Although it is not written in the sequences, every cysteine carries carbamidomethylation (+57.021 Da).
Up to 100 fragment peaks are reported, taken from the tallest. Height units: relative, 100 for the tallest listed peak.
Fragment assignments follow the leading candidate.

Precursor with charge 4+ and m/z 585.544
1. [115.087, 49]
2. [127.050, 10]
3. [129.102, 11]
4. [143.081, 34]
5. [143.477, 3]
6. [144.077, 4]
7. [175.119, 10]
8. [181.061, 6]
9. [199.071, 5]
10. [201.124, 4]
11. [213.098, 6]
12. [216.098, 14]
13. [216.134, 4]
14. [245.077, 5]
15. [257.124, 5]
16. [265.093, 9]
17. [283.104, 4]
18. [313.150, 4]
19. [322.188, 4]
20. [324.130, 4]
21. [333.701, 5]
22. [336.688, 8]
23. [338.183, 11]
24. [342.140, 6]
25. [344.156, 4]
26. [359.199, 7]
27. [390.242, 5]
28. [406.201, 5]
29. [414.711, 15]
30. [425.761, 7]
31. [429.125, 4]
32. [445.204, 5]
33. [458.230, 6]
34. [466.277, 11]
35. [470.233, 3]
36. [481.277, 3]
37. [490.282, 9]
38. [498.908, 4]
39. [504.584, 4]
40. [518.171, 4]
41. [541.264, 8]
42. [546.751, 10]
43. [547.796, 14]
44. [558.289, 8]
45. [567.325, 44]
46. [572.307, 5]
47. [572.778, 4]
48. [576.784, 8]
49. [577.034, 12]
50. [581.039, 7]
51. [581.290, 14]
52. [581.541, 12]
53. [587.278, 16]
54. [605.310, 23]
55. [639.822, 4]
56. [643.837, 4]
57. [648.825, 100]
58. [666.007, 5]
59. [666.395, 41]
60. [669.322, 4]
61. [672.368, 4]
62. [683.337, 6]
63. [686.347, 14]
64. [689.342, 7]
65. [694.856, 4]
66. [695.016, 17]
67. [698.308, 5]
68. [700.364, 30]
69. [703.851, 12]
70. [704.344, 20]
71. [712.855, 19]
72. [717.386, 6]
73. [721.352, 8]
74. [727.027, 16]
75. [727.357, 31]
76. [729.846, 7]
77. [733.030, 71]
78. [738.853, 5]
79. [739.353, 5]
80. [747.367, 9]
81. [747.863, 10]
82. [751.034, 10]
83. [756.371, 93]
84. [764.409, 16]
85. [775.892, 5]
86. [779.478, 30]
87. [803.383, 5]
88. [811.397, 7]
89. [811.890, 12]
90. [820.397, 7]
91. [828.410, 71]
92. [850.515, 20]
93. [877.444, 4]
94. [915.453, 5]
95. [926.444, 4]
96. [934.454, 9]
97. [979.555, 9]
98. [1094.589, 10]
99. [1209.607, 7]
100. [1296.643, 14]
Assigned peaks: 115.09 -> a2 | 143.08 -> b2 | 175.12 -> y1 | 201.12 -> internal VT | 216.10 -> internal QS | 216.13 -> internal SK | 245.08 -> internal DE | 257.12 -> b3 | 333.70 -> y5²⁺ | 338.18 -> y2 | 344.16 -> b4 | 390.24 -> y6²⁺ | 406.20 -> b8-NH3²⁺ | 414.71 -> b8²⁺ | 425.76 -> y7²⁺ | 445.20 -> internal NSKD | 458.23 -> b9²⁺ | 466.28 -> y3 | 481.28 -> y8-H2O²⁺ | 490.28 -> y8²⁺ | 504.58 -> y13³⁺ | 547.80 -> y9²⁺ | 567.33 -> y4 | 581.04 -> p-H2O⁴⁺ | 581.29 -> p-NH3⁴⁺ | 581.54 -> p-NH3⁴⁺ isotope | 587.28 -> b6 | 605.31 -> y10²⁺ | 639.82 -> y11-H2O²⁺ | 648.83 -> y11²⁺ | 666.01 -> y17³⁺ | 666.40 -> y5 | 672.37 -> a7 | 683.34 -> b7-NH3 | 695.02 -> y18³⁺ | 700.36 -> b7 | 703.85 -> y12-H2O²⁺ | 704.34 -> y12-NH3²⁺ | 712.86 -> y12²⁺ | 733.03 -> y19³⁺ | 747.37 -> y13-H2O²⁺ | 747.86 -> y13-NH3²⁺ | 756.37 -> y13²⁺ | 779.48 -> y6 | 811.40 -> b8-NH3 | 811.89 -> y14-NH3²⁺ | 820.40 -> y14²⁺ | 850.52 -> y7 | 915.45 -> b9 | 934.45 -> y16²⁺ | 979.56 -> y8 | 1094.59 -> y9 | 1209.61 -> y10 | 1296.64 -> y11
ID: AANSKDIQSQSDDEALVTKYR
Match confidence: 99%
Elemental formula: C97H159N29O38
Calculated monoisotopic mass: 2338.1401 Da
Bond coverage: 19 of 20
Observed mass: 2338.147 Da
Order taken from the database: none

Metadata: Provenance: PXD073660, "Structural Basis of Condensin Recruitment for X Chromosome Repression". The sample was taken from Caenorhabditis elegans. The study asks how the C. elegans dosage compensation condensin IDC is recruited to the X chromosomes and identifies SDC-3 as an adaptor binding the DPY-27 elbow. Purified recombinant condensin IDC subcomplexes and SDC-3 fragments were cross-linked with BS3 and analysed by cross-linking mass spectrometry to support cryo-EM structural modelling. Recorded for this sample: treatment: BS3 cross-linking; dose: 0.5 mM BS3; extract: in-gel trypsin digest of cross-linked bands. Protease used: trypsin. Measured on Orbitrap Ascend.